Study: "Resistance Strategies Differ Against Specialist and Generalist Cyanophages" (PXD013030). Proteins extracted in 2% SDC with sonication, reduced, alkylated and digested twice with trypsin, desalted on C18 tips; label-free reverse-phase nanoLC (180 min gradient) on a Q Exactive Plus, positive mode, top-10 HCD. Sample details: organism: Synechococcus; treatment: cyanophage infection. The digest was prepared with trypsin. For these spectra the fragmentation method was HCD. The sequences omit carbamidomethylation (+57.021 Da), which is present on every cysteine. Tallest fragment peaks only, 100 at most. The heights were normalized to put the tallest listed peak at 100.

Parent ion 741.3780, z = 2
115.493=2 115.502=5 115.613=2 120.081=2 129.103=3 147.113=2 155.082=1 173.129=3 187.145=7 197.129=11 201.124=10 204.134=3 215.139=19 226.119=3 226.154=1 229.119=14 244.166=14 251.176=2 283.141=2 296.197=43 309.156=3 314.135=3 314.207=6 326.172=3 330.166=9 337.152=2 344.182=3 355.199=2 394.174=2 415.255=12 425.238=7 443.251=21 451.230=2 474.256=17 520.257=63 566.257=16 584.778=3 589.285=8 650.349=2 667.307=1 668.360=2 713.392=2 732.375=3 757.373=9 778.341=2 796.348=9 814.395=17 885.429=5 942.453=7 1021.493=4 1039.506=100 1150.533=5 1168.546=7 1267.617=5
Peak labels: 147.113 [y1+ +K]; 244.166 [y2+ +P]; 474.256 [y4+ +TE]; 589.285 [y5+ +N[Deamidated]]; 757.373 [y7+ +PA]; 814.395 [y8+ +G]; 885.429 [y9+ +A]; 942.453 [y10+ +G]; 1039.506 [y11+ +P]; 520.257 [y11++]; 1168.546 [y12+ +E]; 584.778 [y12++]; 1267.617 [y13+ +V]; 215.139 [b2+ +LT]; 314.207 [b3+ +V]; 443.251 [b4+ +E]; 668.360 [b7+ +PGA]; 129.103 [y1-H2O+]; 226.154 [y2-H2O+]; 355.199 [y3-H2O+]; 1021.493 [y11-H2O+]; 1150.533 [y12-H2O+]; 197.129 [b2-H2O+]; 296.197 [b3-H2O+]; 425.238 [b4-H2O+]; 650.349 [b7-H2O+]; 187.145 [a2+]; 415.255 [a4+]; 732.375 [precursor-H2O++]; 155.082 [PG internal]; 173.129 [TV-CO internal]; 201.124 [TV internal]; 226.119 [PGA internal]; 229.119 [VE internal]; 283.141 [PGAG internal]; 326.172 [VEP internal]; 330.166 [TVE internal]; 451.230 [PGAGPA internal]
Peptide candidates:
1. LTVEPGAGPAN[Deamidated]TEPK (prob. 0.99)
Mods: deamidation on N11; Molecular formula: C64H104N16O24; Calculated mass: 1480.7409 Da; Mass error: +0.3 ppm; Explained intensity: 89%; Bond coverage: 11 of 14; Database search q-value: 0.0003; Neutral mass: 1480.741 Da